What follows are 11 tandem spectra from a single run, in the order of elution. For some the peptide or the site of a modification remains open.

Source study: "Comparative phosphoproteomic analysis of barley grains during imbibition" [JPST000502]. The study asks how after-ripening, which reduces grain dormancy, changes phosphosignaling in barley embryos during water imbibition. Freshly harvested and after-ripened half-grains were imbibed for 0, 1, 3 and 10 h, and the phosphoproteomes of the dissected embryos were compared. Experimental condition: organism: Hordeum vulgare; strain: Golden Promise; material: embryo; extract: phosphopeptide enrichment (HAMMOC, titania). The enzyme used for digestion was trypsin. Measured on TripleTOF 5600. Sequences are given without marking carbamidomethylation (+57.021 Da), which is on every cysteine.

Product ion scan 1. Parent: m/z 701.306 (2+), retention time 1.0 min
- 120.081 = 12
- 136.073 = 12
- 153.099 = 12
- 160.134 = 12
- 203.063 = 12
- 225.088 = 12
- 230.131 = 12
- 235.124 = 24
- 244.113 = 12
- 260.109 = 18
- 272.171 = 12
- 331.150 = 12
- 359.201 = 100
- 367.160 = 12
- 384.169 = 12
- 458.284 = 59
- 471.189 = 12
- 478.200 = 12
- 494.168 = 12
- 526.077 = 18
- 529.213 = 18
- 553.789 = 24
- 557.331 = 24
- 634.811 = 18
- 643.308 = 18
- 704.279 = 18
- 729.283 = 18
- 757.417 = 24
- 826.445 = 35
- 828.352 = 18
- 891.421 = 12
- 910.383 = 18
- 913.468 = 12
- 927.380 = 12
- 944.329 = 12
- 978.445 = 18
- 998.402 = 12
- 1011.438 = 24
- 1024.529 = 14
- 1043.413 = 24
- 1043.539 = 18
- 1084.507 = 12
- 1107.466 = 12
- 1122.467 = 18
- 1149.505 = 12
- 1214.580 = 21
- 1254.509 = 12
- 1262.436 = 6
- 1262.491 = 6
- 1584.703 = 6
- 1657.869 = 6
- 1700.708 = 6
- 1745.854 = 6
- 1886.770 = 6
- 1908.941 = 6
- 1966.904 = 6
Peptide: FNESS[Phospho]AEVVPSR
How sure: favoured, 80%
Runners-up: FNES[Phospho]SAEVVPSR (outside chance, 20%)
These differ only in where the modification sits.
Fragment ions (first sequence):
imm. F	120.081
y3	359.201
b4	478.200
y5	557.331
y7	757.417
y8-H3PO4	826.445
y9-H3PO4	913.468
b8	944.329
y9	1011.438
b9	1043.413
b10-H2O	1122.467
y11	1254.509

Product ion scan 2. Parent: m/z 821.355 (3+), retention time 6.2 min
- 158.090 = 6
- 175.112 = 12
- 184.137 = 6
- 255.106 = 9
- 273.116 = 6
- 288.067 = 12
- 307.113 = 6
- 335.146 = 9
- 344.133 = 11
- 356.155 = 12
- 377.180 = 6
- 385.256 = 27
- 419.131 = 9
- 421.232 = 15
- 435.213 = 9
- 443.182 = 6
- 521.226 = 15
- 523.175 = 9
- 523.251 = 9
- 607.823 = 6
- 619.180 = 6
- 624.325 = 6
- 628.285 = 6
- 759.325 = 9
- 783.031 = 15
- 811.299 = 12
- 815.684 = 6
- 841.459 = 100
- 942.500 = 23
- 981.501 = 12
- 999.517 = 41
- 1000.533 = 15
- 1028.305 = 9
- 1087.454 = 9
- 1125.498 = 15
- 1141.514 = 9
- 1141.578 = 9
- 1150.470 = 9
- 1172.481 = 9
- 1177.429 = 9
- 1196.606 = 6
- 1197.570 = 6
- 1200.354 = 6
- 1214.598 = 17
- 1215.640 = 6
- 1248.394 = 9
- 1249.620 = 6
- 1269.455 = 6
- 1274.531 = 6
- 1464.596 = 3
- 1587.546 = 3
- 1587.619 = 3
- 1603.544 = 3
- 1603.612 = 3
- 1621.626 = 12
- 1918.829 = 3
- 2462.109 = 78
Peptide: NASTSSDM[Oxidation]SS[Phospho]LASQGTPSNSAPLR
How sure: outside chance, 25%
Runners-up: NASTSSDM[Oxidation]S[Phospho]SLASQGTPSNSAPLR (outside chance, 20%); NASTS[Phospho]SDM[Oxidation]SSLASQGTPSNSAPLR (outside chance, 15%); NASTSS[Phospho]DM[Oxidation]SSLASQGTPSNSAPLR (outside chance, 15%); something unlisted (outside chance, 25%)
These differ only in where the modification sits.
Fragment ions (first sequence):
a2	158.090
b3-H2O	255.106
b3	273.116
b4-H2O	356.155
y3	385.256
y8 2+	421.232
b5-H2O	443.182
precursor-NH3 3+	815.684
y8	841.459
y9	942.500
y10-H2O	981.501
y10	999.517
y23-H3PO4 2+	1125.498
b12-H3PO4	1150.470
b11	1177.429
y12-H2O	1196.606
y12-NH3	1197.570
y12	1214.598
b16-H2O	1603.612
b16	1621.626

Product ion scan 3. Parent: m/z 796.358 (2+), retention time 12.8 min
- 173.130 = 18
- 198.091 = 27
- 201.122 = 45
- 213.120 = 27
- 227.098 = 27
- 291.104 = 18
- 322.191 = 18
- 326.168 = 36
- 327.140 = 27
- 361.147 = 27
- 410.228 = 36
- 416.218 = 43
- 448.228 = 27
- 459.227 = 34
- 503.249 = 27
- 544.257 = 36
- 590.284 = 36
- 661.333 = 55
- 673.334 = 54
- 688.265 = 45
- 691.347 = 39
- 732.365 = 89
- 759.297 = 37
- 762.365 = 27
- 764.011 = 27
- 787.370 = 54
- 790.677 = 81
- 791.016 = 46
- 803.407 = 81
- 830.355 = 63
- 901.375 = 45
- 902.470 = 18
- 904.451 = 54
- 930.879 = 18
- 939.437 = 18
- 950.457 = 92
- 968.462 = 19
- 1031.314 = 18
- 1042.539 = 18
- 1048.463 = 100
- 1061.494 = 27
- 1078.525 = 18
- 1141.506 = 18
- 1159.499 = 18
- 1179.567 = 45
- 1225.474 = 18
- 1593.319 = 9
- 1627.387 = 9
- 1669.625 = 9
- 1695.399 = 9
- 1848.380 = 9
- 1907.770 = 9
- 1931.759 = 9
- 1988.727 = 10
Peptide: SLNTQFAAASS[Phospho]TASR
How sure: probable, 90%
Runners-up: SLNTQFAAASST[Phospho]ASR (outside chance, 5%)
These differ only in where the modification sits.
Fragment ions (first sequence):
a2	173.130
b2	201.122
b4	416.218
y5-H3PO4	503.249
y6-H3PO4	590.284
y7-H3PO4	661.333
b6-H2O	673.334
y6	688.265
b6	691.347
y8-H3PO4	732.365
y7	759.297
b7	762.365
y9-H3PO4	803.407
y8	830.355
y9	901.375
b9	904.451
y10-H3PO4	950.457
y10	1048.463
y11-H3PO4	1078.525
y11-NH3	1159.499
y12-H3PO4	1179.567

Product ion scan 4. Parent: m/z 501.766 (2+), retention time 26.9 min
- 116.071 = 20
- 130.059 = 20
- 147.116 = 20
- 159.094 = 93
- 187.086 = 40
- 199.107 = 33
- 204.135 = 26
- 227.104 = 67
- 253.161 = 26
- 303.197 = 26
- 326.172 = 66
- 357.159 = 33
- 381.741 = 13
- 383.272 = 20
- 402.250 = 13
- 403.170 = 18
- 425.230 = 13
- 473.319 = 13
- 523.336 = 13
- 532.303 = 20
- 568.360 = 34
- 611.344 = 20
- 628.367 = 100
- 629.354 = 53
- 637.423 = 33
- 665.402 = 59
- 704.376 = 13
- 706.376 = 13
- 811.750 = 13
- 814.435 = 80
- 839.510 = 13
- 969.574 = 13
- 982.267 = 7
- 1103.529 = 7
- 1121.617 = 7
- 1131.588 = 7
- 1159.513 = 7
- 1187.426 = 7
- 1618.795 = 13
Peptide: TSWPEVVGK
How sure: probable, 95%
Runners-up: n/a
Fragment ions:
imm. W	159.094
y2	204.135
y3	303.197
internal PEV	326.172
b3-H2O	357.159
y6-NH3	611.344
y6	628.367
y7	814.435

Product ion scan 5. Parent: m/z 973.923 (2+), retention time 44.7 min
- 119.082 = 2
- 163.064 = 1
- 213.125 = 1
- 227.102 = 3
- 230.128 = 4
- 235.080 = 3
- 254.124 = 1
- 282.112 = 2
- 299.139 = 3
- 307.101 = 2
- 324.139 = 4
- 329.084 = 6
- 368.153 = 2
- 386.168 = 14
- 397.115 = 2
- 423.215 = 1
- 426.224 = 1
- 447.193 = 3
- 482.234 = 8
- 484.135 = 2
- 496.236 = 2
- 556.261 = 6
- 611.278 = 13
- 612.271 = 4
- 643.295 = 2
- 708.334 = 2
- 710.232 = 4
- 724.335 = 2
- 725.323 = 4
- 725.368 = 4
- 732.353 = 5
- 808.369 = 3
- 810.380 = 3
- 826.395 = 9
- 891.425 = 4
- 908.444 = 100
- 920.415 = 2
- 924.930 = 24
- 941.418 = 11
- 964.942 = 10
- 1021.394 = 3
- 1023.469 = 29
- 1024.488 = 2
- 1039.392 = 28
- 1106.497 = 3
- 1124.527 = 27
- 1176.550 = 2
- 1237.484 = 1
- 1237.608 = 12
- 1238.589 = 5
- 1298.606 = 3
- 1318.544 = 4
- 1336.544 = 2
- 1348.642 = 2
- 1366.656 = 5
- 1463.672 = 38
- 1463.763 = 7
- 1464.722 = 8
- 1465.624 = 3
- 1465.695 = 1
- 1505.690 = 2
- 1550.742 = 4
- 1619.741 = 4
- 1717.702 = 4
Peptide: TQS[Phospho]SPELTDPSIEGYSR
How sure: favoured, 75%
Runners-up: T[Phospho]QSSPELTDPSIEGYSR (outside chance, 15%); TQSS[Phospho]PELTDPSIEGYSR (outside chance, 5%)
These differ only in where the modification sits.
Fragment ions (first sequence):
internal PE	227.102
b3-H3PO4	299.139
b4-H3PO4	386.168
b3	397.115
y4	482.234
b4	484.135
internal PELTD	556.261
y5	611.278
b6-H3PO4	612.271
b6	710.232
y13 2+	732.353
y15-H3PO4 2+	810.380
b8-H3PO4	826.395
y8-NH3	891.425
y8	908.444
precursor-H3PO4 2+	924.930
b9-H3PO4	941.418
b9-H2O	1021.394
y9	1023.469
b9	1039.392
y10-H2O	1106.497
y10	1124.527
y11	1237.608
b12-H3PO4	1238.589
b12-H2O	1318.544
b12	1336.544
y12-H2O	1348.642
y12	1366.656
y13	1463.672
b13	1465.624
y14	1550.742
y15-H3PO4	1619.741
y15	1717.702

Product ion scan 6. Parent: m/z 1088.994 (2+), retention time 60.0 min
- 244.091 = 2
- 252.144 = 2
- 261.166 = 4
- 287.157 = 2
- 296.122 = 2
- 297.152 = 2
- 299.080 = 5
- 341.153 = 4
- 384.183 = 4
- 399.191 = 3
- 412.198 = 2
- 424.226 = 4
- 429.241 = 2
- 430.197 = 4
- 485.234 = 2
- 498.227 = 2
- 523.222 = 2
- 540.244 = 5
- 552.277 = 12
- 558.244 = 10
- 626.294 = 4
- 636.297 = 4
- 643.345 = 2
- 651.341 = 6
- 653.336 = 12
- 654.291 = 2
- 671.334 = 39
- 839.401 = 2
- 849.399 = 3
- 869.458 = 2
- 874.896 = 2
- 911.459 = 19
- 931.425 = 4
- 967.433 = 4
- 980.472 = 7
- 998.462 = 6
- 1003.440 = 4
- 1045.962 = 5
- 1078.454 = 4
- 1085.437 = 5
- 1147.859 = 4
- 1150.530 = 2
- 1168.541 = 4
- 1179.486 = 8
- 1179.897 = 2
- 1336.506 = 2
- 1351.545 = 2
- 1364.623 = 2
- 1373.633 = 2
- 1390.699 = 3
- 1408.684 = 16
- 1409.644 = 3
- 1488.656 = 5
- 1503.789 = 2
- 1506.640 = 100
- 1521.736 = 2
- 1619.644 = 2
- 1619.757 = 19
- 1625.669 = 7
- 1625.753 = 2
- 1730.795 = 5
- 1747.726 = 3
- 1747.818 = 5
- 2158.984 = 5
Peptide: AGDSVQLPTETS[Phospho]PYVQYNK
How sure: secure, 99%
Runners-up: n/a
Fragment ions:
b3	244.091
y3	424.226
b5	430.197
b6-H2O	540.244
y4	552.277
b6	558.244
y5	651.341
b7-H2O	653.336
b7	671.334
y7	911.459
y16 2+	967.433
b10-H2O	980.472
b10	998.462
y8	1078.454
b12-H3PO4	1168.541
y9	1179.486
y12-H3PO4	1408.684
y12-H2O	1488.656
y12	1506.640
y13-H3PO4	1521.736
y13	1619.757
b15	1625.669
y14-NH3	1730.795
y14	1747.818

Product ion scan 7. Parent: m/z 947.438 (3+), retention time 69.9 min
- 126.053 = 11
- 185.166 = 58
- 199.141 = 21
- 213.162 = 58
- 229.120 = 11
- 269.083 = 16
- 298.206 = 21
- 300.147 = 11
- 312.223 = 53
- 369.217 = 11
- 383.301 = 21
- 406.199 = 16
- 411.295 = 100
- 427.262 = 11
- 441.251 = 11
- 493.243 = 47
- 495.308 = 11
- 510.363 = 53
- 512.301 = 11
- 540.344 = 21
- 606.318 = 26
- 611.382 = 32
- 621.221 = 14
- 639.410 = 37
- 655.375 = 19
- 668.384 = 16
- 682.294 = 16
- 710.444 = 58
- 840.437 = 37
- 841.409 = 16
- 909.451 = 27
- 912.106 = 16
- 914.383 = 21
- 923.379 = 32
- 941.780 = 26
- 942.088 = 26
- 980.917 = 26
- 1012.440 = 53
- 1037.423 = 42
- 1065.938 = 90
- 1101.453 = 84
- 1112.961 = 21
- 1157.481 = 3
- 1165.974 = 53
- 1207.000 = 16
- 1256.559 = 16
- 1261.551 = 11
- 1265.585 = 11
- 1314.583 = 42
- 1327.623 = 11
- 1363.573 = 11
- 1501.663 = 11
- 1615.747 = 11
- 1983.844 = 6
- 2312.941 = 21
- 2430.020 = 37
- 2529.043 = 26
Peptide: LVVLVDAM[Oxidation]S[Phospho]S[Phospho]KQLEEEAAEGFSRR
How sure: outside chance, 20%
Runners-up: LVVLVDAM[Oxidation]SS[Phospho]KQLEEEAAEGFS[Phospho]RR (outside chance, 20%); LVVLVDAM[Oxidation]S[Phospho]SKQLEEEAAEGFS[Phospho]RR (outside chance, 15%); something unlisted (uncertain, 45%)
These differ only in where the modification sits.
Fragment ions (first sequence):
a2	185.166
b2	213.162
b3	312.223
internal VVLV	411.295
b6	639.410
b7	710.444
y17 2+	1065.938
y18 2+	1101.453
y22-H3PO4 2+	1265.585
y22 2+	1314.583
y16	1983.844
y21	2529.043

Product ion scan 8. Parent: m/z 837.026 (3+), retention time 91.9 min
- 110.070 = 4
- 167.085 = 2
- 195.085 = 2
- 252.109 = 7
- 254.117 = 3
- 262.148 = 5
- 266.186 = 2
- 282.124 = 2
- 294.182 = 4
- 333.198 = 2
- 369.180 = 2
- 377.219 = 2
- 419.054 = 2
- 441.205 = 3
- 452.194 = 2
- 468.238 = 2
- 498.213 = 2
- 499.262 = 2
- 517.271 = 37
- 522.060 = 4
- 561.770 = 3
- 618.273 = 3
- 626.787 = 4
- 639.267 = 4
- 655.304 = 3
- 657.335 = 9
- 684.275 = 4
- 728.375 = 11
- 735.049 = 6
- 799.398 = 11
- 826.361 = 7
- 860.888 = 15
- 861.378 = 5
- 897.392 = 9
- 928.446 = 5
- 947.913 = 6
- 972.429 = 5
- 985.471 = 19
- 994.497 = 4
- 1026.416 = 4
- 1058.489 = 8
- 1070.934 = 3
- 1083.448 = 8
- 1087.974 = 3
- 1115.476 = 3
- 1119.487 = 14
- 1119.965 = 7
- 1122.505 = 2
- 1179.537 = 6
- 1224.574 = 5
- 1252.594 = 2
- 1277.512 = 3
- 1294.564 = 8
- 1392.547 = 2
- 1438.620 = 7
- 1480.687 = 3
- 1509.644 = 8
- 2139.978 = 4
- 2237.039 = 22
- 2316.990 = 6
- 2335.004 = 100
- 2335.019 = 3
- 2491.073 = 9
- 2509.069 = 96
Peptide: SSPPVM[Oxidation]TTNSVDGHGEAAAS[Phospho]PSASR
How sure: secure, 99%
Runners-up: n/a
Fragment ions:
imm. H	110.070
internal GHG	252.109
b3-H2O	254.117
y2	262.148
internal PPV	294.182
b4	369.180
b5	468.238
y5-H2O	499.262
y5	517.271
y12-H3PO4 2+	561.770
y13 2+	639.267
y7-H3PO4	657.335
y6	684.275
y8-H3PO4	728.375
y9-H3PO4	799.398
y8	826.361
y9	897.392
y10-H3PO4	928.446
y19 2+	947.913
y20-H3PO4 2+	972.429
y11-H3PO4	985.471
y10	1026.416
y21 2+	1070.934
y11	1083.448
b23-H2O 2+	1115.476
y22 2+	1119.487
y13-H3PO4	1179.537
y13	1277.512
y14-H3PO4	1294.564
y14	1392.547
y16-H3PO4	1480.687
y22-H3PO4	2139.978
y23-H3PO4	2237.039
y23-H2O	2316.990
y23	2335.004
precursor	2509.069

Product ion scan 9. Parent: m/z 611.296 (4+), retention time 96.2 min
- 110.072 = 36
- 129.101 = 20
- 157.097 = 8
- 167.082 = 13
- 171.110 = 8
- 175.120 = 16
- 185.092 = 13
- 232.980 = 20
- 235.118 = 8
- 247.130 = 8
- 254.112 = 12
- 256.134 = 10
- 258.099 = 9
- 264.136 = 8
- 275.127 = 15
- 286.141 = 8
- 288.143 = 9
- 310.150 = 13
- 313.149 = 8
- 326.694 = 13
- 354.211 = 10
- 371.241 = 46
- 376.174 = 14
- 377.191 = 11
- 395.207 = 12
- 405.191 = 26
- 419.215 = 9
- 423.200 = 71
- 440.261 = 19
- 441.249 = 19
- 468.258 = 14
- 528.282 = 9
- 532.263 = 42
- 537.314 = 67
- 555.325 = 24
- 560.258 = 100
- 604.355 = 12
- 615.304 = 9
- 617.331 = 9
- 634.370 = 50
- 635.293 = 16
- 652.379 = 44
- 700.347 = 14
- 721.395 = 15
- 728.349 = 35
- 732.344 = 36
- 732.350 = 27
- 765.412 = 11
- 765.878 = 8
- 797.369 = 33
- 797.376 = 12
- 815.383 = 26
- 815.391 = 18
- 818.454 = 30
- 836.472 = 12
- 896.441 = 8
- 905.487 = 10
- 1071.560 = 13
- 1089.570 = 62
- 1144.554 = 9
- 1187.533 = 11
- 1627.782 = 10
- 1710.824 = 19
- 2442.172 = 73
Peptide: [Acetyl]-AATHHPASPTGGKPSSPSPPS[Phospho]PVR
How sure: uncertain, 50%
Runners-up: [Acetyl]-AATHHPASPTGGKPSSPS[Phospho]PPSPVR (outside chance, 25%); [Acetyl]-AATHHPASPTGGKPSS[Phospho]PSPPSPVR (outside chance, 15%)
These differ only in where the modification sits.
Fragment ions (first sequence):
imm. H	110.072
a2	157.097
b2-H2O	167.082
y1	175.120
b2	185.092
internal HP	235.118
internal HH-CO	247.130
internal HH	275.127
b3	286.141
internal ATH	310.150
internal PTGG	313.149
y3-NH3	354.211
y3	371.241
internal THH	376.174
a4	395.207
b4-H2O	405.191
b13 3+	419.215
b4	423.200
y4-H3PO4	440.261
internal PTGGK	441.249
a5	532.263
y5-H3PO4	537.314
b5	560.258
y6-H3PO4	634.370
y5	635.293
y7-H3PO4	721.395
b7	728.349
y6	732.344
y16-H3PO4 2+	765.412
y15 2+	765.878
b8-H2O	797.369
b8	815.383
y8-H3PO4	818.454
y9-H3PO4	905.487
y11-H3PO4	1089.570
y16	1627.782
b18	1710.824
precursor	2442.172

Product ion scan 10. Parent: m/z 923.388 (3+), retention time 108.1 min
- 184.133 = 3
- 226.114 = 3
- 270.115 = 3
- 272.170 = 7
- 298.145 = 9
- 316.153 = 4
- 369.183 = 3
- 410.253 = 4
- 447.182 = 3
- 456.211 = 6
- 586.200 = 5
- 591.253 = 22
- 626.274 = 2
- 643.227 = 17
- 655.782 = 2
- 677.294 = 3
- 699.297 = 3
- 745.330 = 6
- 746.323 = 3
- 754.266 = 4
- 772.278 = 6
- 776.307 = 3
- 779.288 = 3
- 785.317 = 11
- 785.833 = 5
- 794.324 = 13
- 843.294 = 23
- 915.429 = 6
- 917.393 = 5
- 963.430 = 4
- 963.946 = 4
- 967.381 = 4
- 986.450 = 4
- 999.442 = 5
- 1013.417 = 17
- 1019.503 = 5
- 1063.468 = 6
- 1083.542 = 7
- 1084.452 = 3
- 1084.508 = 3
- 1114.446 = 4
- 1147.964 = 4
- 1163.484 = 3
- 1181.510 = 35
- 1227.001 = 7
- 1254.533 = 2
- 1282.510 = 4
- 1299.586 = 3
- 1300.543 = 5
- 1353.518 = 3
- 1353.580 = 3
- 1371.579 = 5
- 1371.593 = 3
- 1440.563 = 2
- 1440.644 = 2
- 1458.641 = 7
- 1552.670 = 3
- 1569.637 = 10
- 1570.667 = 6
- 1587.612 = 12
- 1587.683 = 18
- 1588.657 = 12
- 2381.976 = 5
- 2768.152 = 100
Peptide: ESVASGGSSAHNSEASEPAGLAEGM[Oxidation]S[Phospho]PR
How sure: secure, 99%
Runners-up: n/a
Fragment ions:
y2	272.170
b3-H2O	298.145
b3	316.153
b4-H2O	369.183
b5-H2O	456.211
y4	586.200
y11 2+	591.253
y5	643.227
y12 2+	655.782
b15-H2O 2+	677.294
y13 2+	699.297
y7-H3PO4	745.330
y6-H2O	754.266
y6	772.278
b17-H2O 2+	785.317
b17 2+	794.324
y7	843.294
y9-H3PO4	915.429
precursor-H2O 3+	917.393
b21 2+	963.430
y9	1013.417
b23 2+	1063.468
y11-H3PO4	1083.542
b12	1084.452
y23 2+	1147.964
y11-H2O	1163.484
y11	1181.510
y25 2+	1227.001
b14-H2O	1282.510
y13-H3PO4	1299.586
b14	1300.543
b15-H2O	1353.580
b15	1371.579
b17-H2O	1569.637
b17	1587.683
y24	2381.976
precursor	2768.152

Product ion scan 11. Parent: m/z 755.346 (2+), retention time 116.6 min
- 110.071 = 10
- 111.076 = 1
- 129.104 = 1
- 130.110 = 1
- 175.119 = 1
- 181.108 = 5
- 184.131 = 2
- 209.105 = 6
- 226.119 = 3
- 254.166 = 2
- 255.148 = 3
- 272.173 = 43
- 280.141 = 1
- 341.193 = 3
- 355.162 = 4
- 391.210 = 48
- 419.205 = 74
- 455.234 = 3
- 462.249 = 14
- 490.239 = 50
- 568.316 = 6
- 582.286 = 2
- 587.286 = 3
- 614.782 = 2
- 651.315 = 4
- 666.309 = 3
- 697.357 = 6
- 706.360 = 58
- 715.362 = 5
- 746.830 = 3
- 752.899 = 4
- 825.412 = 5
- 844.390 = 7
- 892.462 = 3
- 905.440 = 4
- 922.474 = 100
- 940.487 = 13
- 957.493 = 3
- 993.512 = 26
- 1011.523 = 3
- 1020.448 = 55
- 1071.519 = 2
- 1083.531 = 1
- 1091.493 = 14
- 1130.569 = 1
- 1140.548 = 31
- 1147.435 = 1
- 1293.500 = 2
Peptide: [Gln->pyro-Glu]-QVAHAPQELNS[Phospho]PR
How sure: secure, 99%
Runners-up: n/a
Fragment ions:
imm. H	110.071
imm. H isotope	111.076
y1	175.119
internal AH-CO	181.108
internal AH	209.105
internal PQ	226.119
y2-NH3	255.148
y2	272.173
internal AHA	280.141
y3-H3PO4	341.193
internal PQE	355.162
a4	391.210
b4	419.205
y4-H3PO4	455.234
a5	462.249
b5	490.239
y5-H3PO4	568.316
internal PQELN	582.286
b6	587.286
y10 2+	614.782
y5	666.309
y6-H3PO4	697.357
precursor-H3PO4 2+	706.360
b7	715.362
precursor-NH3 2+	746.830
y7-H3PO4	825.412
b8	844.390
y8-H3PO4	922.474
b9	957.493
y9-H3PO4	993.512
y8	1020.448
b10	1071.519
y9	1091.493
y10-H3PO4	1130.569
b11-H3PO4	1140.548